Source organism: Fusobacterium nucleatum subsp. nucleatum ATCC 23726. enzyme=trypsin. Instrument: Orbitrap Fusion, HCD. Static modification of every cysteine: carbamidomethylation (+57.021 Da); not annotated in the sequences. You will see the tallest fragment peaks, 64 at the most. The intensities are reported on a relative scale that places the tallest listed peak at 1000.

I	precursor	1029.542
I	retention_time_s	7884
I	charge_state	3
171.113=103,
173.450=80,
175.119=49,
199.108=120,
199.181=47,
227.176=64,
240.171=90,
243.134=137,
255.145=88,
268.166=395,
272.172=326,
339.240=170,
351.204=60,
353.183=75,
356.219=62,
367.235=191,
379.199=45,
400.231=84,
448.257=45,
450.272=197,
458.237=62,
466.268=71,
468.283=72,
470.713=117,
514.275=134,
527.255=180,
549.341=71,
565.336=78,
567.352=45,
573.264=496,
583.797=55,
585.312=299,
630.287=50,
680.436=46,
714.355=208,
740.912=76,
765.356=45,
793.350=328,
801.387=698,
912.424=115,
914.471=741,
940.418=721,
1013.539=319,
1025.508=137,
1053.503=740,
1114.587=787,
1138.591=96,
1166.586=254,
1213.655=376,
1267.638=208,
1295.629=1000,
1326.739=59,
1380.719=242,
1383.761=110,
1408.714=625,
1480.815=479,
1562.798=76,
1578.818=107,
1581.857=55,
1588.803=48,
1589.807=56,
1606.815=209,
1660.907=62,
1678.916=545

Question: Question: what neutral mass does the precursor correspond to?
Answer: 3085.604 Da. Working: subtract the proton mass 1.00728 from the m/z, then multiply by 3.

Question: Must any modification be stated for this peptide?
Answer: No, there is none to report.

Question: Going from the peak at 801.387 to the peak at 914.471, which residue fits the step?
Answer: Between the peaks lies a gap of 113.084, matching leucine or isoleucine (L/I), for which the residue mass is 113.084.

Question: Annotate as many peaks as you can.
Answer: 1295.629 is b11+; 1114.587 is y10+; 914.471 is y8+; 1053.503 is b9+; 940.418 is b8+; 801.387 is y7+; 1408.714 is b12+; 1678.916 is y16+; 573.264 is b5+; 1480.815 is y14+; 268.166 is internal-PGL; 1213.655 is y11+; 793.350 is b7+; 272.172 is y2+; 1013.539 is y9+; 585.312 is y5+; 1166.586 is b10+; 1380.719 is a12+; 1606.815 is b14+; 1267.638 is a11+; 714.355 is y6+; 367.235 is internal-PGLV; 527.255 is b9++; 243.134 is internal-LE; 1025.508 is a9+; 514.275 is y4+; 199.108 is internal-PT; 470.713 is b8++; 912.424 is a8+; 1383.761 is y13+; 1578.818 is a14+; 171.113 is internal-GL; 1138.591 is a10+; 255.145 is y2-NH3+; 400.231 is y3+; 565.336 is internal-PTPGLV; 740.912 is y14++; 353.183 is internal-PTPG; 468.283 is internal-PGLVT; 466.268 is internal-PTPGL; 227.176 is internal-LL; 356.219 is internal-LLE; 458.237 is b4+; 1660.907 is y16-H2O+; 1326.739 is y12+; 1589.807 is b14-H2O+ isotope; 1581.857 is y15+; 583.797 is b10++; 630.287 is b6+; 175.119 is y1+; 1588.803 is b14-H2O+; 199.181 is internal-LL-CO; 567.352 is internal-PGLVTV; 765.356 is a7+

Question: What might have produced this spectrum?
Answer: RATEDGYFLLELPTPGLVTVLSEANQPR
How sure: near certain, 99%
Other contenders: nothing close

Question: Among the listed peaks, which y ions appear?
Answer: y1, y2, y3, y4, y5, y6, y7, y8, y9, y10, y11, y12, y13, y14, y15 and y16.

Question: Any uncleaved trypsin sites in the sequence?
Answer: 1 (after R1).

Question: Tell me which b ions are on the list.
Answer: b4, b5, b6, b7, b8, b9, b10, b11, b12 and b14.

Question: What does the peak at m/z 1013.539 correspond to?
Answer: Identity of m/z 1013.539: y9+ - the last 9 residues (VLSEANQPR), charge 1+.